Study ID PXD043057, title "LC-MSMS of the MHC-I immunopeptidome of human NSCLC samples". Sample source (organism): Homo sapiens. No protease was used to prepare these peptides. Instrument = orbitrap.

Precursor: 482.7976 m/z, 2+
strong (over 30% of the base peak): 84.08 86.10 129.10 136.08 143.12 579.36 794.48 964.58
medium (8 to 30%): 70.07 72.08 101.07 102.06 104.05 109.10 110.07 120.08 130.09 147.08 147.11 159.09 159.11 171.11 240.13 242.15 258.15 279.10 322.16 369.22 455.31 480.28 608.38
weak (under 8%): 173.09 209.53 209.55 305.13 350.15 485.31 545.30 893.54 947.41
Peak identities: y1 (147.11); y4 (480.28); y5 (608.38); y7 (794.48); y8 (893.54); b2 (171.11); b3 (258.15); b5 (485.31); y1-H2O (129.10); y1-NH3 (130.09); b3-H2O (240.13); a2 (143.12); p (964.58); immonium V (72.08); immonium K-NH3 (84.08); immonium L/I (86.10); immonium Y (136.08)
Match: AVSVKGIYK 99%
Formula: C45H77N11O12 | Calculated monoisotopic mass: 963.5753 Da | Share of listed intensity explained: 60% | Bond coverage: 6 of 8 | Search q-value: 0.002 | Organism: Homo sapiens | Measured neutral mass: 963.581 Da | Stretches of unproven order: G6-Y8